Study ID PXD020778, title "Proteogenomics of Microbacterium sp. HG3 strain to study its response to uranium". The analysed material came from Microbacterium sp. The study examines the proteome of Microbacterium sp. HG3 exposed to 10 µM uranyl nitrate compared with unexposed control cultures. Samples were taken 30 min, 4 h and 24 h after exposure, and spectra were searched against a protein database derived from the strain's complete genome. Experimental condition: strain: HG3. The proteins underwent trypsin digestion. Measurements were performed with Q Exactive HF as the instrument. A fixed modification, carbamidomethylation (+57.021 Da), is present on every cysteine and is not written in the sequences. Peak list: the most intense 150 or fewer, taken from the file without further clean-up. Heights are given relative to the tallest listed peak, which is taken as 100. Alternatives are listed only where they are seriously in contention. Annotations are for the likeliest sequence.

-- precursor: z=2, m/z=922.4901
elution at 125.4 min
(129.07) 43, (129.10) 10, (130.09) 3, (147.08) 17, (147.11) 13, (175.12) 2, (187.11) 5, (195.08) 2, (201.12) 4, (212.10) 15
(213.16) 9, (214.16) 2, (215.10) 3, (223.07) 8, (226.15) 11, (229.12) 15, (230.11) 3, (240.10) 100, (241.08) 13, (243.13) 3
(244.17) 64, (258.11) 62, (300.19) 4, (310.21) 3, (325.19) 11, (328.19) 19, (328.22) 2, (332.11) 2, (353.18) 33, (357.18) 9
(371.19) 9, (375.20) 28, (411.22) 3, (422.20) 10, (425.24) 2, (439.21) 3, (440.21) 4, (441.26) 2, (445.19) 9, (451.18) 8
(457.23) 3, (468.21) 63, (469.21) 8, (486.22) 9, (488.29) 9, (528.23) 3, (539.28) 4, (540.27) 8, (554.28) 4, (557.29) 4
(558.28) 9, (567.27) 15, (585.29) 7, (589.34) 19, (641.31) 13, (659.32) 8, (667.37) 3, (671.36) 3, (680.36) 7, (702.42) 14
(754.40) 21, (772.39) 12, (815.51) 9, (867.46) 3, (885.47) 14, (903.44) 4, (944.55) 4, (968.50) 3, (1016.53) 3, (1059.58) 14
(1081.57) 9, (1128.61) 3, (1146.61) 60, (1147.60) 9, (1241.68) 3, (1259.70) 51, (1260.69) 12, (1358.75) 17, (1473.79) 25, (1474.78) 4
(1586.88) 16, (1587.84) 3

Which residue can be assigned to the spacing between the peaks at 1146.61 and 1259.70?
Difference 113.09, in line with leucine or isoleucine (L/I) (residue mass 113.08).

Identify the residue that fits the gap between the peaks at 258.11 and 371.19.
A gap of 113.08 fits leucine or isoleucine (L/I), residue mass 113.08.

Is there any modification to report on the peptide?
No.

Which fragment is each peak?
ion	m/z
y1	147.11
y2	244.17
y3	375.20
y4	488.29
y5	589.34
y6	702.42
y7	815.51
y8	944.55
y9	1059.58
y10	1146.61
y11	1259.70
y12	1358.75
y13	1473.79
y14	1586.88
b2	258.11
b3	371.19
b4	486.22
b5	585.29
y1-H2O	129.10
y1-NH3	130.09
y2-H2O	226.15
y11-H2O	1241.68
b2-H2O	240.10
b2-NH3	241.08
b3-H2O	353.18
b4-H2O	468.21
b5-H2O	567.27
b6-H2O	680.36
a2	230.11
a5	557.29
internal DV-CO	187.11
internal LS	201.12
internal VL	213.16
internal DV	215.10
internal LD	229.12
internal EI	243.13
internal VLS	300.19
internal ILT-H2O	310.21
internal LDV	328.19
internal ILT	328.22
internal SDE	332.11
internal QLD	357.18
internal LSDE	445.19
b4-H2O M+1	469.21
y10 M+1	1147.60
y11 M+1	1260.69

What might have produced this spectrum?
EQLDVLSDEILTLMPK, very strong, 99%

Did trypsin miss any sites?
There are none.

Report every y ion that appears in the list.
y1, y2, y3, y4, y5, y6, y7, y8, y9, y10, y11, y12, y13 and y14.

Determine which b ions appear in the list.
b2, b3, b4 and b5.

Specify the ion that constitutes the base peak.
Peak m/z 240.10 -> b2-H2O: the first 2 residues (EQ), charge 1+ after loss of water.